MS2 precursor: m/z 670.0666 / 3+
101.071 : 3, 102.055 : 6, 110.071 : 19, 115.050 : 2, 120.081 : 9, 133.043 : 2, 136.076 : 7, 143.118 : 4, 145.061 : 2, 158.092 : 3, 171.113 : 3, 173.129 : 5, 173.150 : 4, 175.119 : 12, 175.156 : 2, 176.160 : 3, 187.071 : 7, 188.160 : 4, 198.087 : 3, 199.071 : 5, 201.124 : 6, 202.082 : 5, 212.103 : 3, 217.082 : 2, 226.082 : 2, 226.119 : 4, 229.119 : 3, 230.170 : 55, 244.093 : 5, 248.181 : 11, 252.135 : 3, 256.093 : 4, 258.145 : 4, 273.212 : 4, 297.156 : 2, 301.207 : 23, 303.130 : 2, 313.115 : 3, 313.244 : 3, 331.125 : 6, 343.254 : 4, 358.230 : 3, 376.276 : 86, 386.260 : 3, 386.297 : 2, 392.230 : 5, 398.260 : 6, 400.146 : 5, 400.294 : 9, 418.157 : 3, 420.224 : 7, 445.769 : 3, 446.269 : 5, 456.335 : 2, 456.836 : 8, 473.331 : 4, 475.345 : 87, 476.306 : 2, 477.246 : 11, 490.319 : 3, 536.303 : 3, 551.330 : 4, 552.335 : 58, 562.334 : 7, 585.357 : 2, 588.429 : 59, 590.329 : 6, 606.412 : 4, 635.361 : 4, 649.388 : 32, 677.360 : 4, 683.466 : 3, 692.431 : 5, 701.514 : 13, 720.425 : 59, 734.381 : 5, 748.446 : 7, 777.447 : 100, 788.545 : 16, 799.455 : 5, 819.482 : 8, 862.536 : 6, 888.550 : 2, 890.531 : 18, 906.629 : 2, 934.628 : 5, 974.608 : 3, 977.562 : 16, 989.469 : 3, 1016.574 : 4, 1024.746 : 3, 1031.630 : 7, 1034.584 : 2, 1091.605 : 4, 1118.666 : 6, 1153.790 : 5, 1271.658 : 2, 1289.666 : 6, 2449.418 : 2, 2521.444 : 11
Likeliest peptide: [TMT6plex]-APPGPAGLSGGESLLVK[TMT6plex], probability 99%
Mods: a TMT 6/10/11-plex tag on the N-terminus and a TMT 6/10/11-plex tag on K17
Formula: C85[13C]8H156N20[15N]2O26
Calculated monoisotopic mass: 2007.1770 Da
Bond coverage: 15 of 16
Precursor neutral mass: 2007.178 Da
Residues the ladder does not order: P3-G4
Ions assigned: imm E at 102.06 | int(GG) at 115.05 | int(GL-CO) at 143.12 | int(SG) at 145.06 | int(GL) at 171.11 | int(LS-CO) at 173.13 | int(GE) at 187.07 | int(ES-H2O) at 199.07 | int(LS) at 201.12 | int(SGG) at 202.08 | int(ES) at 217.08 | int(GGE-H2O) at 226.08 | int(GPA) at 226.12 | whole tag at 230.17 | int(GGE) at 244.09 | int(PPG) at 252.14 | int(GLS) at 258.15 | a1 at 273.21 | b1 at 301.21 | int(SGGE) at 331.13 | y1 at 376.28 | y5-NH3^2 at 386.26 | b2 at 398.26 | int(PPGPA) at 420.22 | y2 at 475.35 | int(PPGPAG) at 477.25 | b4 at 552.34 | y3 at 588.43 | b5 at 649.39 | a6 at 692.43 | y4 at 701.51 | b6 at 720.43 | b7 at 777.45 | y5 at 788.55 | a8 at 862.54 | b8 at 890.53 | y7 at 974.61 | b9 at 977.56 | b10-H2O at 1016.57 | y8 at 1031.63 | b10 at 1034.58 | b11 at 1091.61 | y9 at 1118.67 | b13-H2O at 1289.67

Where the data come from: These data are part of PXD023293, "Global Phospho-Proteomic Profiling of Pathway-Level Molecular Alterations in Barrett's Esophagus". The specimen is from Homo sapiens. Sample conditions: material: esophageal biopsy; multiplexed: Barrett's esophagus, paired adjacent normal and non-Barrett's control biopsies. Proteolytic enzyme: trypsin. Mass spectrometer used: Q Exactive HF-X. Processing: isotope clusters collapsed and converted to charge 1; other peaks left as measured.